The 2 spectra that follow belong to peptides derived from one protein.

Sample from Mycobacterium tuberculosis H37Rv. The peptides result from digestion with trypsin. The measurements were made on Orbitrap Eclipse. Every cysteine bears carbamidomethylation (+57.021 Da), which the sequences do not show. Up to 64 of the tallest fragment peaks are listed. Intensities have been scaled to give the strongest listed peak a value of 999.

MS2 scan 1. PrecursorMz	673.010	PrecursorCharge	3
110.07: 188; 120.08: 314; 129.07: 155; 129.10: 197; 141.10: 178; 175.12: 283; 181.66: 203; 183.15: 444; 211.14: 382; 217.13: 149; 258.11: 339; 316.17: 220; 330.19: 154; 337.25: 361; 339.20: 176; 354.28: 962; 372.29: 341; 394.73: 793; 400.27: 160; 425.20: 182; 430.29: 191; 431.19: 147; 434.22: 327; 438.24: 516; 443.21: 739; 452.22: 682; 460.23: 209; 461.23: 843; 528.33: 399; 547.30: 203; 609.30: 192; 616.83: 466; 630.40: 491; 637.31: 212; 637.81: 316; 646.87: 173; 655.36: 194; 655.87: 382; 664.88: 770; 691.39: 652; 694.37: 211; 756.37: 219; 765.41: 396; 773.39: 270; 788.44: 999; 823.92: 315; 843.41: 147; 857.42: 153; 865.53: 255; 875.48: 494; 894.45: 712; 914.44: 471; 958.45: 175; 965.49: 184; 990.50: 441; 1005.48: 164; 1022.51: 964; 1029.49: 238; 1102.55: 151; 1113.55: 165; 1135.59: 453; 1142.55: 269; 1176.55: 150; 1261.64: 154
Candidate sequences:
1. AGEITHFTGIDSPYQRPK 0.99
Assignments:
- imm. H, 110.07
- imm. F, 120.08
- b2+, 129.07
- y1-H2O+, 129.10
- b3+, 258.11
- y6++, 394.73
- y3+, 400.27
- y7++, 438.24
- y4+, 528.33
- b6+, 609.30
- y5+, 691.39
- b7+, 756.37
- y13++, 773.39
- y6+, 788.44
- y14++, 823.92
- b8+, 857.42
- y7+, 875.48
- b9+, 914.44
- y8+, 990.50
- b11+, 1142.55

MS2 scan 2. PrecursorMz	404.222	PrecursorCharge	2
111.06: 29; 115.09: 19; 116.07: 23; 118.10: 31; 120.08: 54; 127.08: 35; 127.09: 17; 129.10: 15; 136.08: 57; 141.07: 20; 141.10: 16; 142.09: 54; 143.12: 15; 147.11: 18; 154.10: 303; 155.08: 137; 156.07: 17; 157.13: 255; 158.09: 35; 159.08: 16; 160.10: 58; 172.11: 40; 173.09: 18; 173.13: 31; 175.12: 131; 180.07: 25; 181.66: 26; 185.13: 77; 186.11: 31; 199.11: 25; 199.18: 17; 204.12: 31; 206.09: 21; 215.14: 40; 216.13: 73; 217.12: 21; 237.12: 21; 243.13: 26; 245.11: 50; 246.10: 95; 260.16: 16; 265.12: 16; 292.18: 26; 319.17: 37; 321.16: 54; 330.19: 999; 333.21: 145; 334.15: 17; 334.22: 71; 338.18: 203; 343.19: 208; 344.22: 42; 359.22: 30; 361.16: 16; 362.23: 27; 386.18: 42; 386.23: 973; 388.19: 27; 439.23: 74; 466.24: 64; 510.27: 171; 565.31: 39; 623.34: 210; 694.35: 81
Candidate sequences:
1. IAGLDYR 0.90
Assignments:
- imm. Y, 136.08
- a2+, 157.13
- y1-NH3+, 158.09
- y1+, 175.12
- b2+, 185.13
- y2-NH3+, 321.16
- y2+, 338.18
- y6+, 694.35

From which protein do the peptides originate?
Bifunctional enzyme CysN/CysC (cysNC, P9WNM5).

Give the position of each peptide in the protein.
IAGLDYR (347-353), AGEITHFTGIDSPYQRPK (570-587).

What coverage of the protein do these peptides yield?
4% coverage, from 25 of 614 residues.